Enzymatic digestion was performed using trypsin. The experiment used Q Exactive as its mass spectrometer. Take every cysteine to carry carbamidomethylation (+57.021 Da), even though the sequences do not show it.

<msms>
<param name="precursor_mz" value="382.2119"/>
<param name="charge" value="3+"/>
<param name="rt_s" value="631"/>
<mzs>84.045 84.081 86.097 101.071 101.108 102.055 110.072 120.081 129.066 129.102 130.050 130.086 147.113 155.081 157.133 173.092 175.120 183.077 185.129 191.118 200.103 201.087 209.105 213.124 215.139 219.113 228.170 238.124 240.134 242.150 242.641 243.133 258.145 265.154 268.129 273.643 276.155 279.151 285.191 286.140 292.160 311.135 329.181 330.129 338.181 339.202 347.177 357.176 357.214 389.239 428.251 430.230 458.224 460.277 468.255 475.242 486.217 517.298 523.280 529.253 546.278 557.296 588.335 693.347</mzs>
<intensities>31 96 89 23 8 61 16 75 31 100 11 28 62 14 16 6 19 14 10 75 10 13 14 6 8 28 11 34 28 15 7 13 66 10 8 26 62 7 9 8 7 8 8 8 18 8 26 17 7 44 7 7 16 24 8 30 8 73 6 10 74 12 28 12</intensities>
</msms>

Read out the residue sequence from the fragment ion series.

Neutral mass 1143.614 Da (precursor m/z 382.2119, 3+).

Starting from water plus a proton (19.018), the y series reads from the C-terminus:
y1 147.113: +128.095 = K
y2 276.155: +129.042 = E
y3 389.239: +113.084 = L/I
y4 460.277: +71.038 = A
y5 517.298: +57.021 = G
y6 588.335: +71.037 = A
Gap from the last y ion to MH+: 556.29 = an unresolved gap

b ions read from the N-terminal end; the starting point is a proton (1.007):
b2 228.170: +227.163 = possibly K + V (order not shown)
b3 357.214: +129.044 = E
b4 428.251: +71.037 = A
b5 557.296: +129.045 = E

Result: [227.163 Da]EAEAGALEK, incomplete where a mass is shown. L is written for L/I.

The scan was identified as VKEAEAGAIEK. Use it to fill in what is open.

VK weighs 227.163, for the gap of 227.163.
Whole peptide: calculated 1143.614 Da, measured 1143.614.

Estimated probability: 99%
Fragment matches: 84.045 (imm E-H2O), 84.081 (imm K-NH3), 86.097 (imm L/I), 101.108 (imm K), 102.055 (imm E), 129.102 (y1-H2O), 130.086 (y1-NH3), 147.113 (y1), 200.103 (internal AGA), 228.170 (b2), 242.150 (internal GAI), 258.145 (y2-H2O), 276.155 (y2), 279.151 (b5²⁺), 329.181 (internal KEA), 330.129 (internal EAE), 339.202 (b3-H2O), 357.214 (b3), 389.239 (y3), 428.251 (b4), 458.224 (internal KEAE), 460.277 (y4), 517.298 (y5), 523.280 (y10²⁺), 557.296 (b5), 588.335 (y6)